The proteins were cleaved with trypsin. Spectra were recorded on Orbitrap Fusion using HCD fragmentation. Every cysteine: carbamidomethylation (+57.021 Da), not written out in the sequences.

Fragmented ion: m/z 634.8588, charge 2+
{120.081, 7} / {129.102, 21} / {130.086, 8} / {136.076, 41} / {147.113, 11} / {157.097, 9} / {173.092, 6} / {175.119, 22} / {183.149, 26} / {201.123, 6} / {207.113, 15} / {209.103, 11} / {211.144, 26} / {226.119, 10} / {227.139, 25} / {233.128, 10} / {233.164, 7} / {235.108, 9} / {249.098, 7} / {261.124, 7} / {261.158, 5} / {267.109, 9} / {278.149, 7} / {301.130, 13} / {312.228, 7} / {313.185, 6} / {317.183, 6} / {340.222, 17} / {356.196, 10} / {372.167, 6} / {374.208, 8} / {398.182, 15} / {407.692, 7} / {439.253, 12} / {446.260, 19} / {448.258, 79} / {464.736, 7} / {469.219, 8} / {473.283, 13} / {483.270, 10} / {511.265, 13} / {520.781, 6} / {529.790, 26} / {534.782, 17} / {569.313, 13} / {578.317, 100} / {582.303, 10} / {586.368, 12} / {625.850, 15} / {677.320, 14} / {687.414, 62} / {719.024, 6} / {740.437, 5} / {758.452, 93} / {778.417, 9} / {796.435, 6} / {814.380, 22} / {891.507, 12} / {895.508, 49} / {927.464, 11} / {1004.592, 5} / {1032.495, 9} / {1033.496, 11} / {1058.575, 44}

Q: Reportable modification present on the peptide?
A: No modifications to list.

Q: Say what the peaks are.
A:
175.119 → y1
473.283 → y4
586.368 → y5
687.414 → y6
758.452 → y7
895.508 → y8
448.258 → y8++
1058.575 → y9
529.790 → y9++
578.317 → y10++
211.144 → b2
374.208 → b3
511.265 → b4
582.303 → b5
796.435 → b7
740.437 → y7-H2O
439.253 → y8-H2O++
520.781 → y9-H2O++
569.313 → y10-H2O++
356.196 → b3-H2O
778.417 → b7-H2O
183.149 → a2
483.270 → a4
625.850 → p-H2O++
173.092 → int AT
209.103 → int HA
233.128 → int PY-CO
261.124 → int PY
301.130 → int YH
372.167 → int YHA
398.182 → int PYH
469.219 → int PYHA
136.076 → Imm-Y

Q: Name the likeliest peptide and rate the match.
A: LPYHATLGIQR
Estimated confidence: 99%
Alternatives: none

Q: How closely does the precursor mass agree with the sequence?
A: The mass error is -0.5 ppm, as the calculated m/z is 634.8591.

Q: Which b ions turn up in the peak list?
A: b2, b3, b4, b5 and b7.